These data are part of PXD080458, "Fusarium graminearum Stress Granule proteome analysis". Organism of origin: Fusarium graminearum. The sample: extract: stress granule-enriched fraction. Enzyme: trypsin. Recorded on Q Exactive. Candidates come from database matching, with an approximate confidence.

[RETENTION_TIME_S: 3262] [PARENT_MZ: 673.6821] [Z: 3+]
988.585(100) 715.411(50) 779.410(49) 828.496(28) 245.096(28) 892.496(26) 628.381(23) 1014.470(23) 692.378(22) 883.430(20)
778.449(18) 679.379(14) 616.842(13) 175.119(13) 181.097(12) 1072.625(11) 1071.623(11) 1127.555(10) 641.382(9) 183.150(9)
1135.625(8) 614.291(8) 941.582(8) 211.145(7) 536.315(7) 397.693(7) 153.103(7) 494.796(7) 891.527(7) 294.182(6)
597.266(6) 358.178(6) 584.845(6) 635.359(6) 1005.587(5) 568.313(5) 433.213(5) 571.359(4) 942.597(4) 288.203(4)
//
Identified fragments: [(175.119, "y1"), (288.203, "y2"), (397.693, "b8-H2O 2+"), (433.213, "b9-H2O 2+"), (571.359, "y5-CH4SO"), (597.266, "b6-NH3"), (614.291, "b6"), (628.381, "y6-CH4SO"), (635.359, "y5"), (692.378, "y6"), (715.411, "y7-CH4SO"), (779.410, "y7"), (828.496, "y8-CH4SO"), (883.430, "b9"), (892.496, "y8"), (941.582, "y9-CH4SO"), (1005.587, "y9"), (1014.470, "b10"), (1072.625, "y10-CH4SO"), (1127.555, "b11")]
Top candidate: GKDQANPTAMLLSGSM(ox)LLR
ID confidence: very strong
Modified residues: oxidation on M16; Calculated monoisotopic mass: 2018.0289 Da; Precursor error: -2.2 ppm; Backbone bonds with an ion: 9 of 18; Protein: Isocitrate dehydrogenase [NAD] subunit 1, mitochondrial (FUG_LOCUS18700, A0A2H3GY98); Species: Gibberella zeae; Precursor neutral mass: 2018.024 Da; Stretches of unproven order: G1-N6, P7-A9, S15-L17